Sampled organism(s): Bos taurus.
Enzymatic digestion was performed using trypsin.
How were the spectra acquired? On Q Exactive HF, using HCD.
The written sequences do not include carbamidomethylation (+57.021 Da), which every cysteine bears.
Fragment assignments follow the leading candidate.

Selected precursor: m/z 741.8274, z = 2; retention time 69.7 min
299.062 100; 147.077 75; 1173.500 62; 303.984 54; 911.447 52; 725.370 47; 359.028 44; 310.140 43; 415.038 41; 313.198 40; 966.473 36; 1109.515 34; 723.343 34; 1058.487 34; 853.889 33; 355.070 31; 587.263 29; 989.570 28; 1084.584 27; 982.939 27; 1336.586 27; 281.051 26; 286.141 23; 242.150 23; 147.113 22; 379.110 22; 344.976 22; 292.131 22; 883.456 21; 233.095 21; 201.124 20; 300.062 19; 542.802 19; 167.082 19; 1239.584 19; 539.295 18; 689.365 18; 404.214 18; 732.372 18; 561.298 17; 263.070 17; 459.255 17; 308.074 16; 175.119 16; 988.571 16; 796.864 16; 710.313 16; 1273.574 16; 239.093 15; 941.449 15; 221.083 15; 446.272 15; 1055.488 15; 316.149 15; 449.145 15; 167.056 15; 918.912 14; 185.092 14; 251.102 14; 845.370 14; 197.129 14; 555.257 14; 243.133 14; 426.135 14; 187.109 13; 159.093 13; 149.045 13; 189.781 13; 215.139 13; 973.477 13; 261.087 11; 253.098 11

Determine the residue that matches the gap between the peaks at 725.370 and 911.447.
A residue mass of 186.079, that of tryptophan (W), matches the observed gap of 186.077.

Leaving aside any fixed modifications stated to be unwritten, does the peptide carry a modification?
Yes, the peptide carries oxidation on M8.

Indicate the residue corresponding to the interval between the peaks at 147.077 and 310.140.
A difference of 163.063 is observed; it matches tyrosine (Y), residue mass 163.063.

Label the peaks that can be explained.
147.077: y1; 310.140: y2; 313.198: b3; 539.295: b5; 725.370: b6; 911.447: b7; 1058.487: b8; 1173.500: b9; 587.263: b9^2; 1336.586: b10; 292.131: y2-H2O; 1109.515: b9-CH4SO; 883.456: a7; 426.135: int M[+15.9949]DY; 449.145: int WM[+15.9949]D; 159.093: immonium W

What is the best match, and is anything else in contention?
VGRPEWWM[+15.9949]DYQ
Match probability: 0.99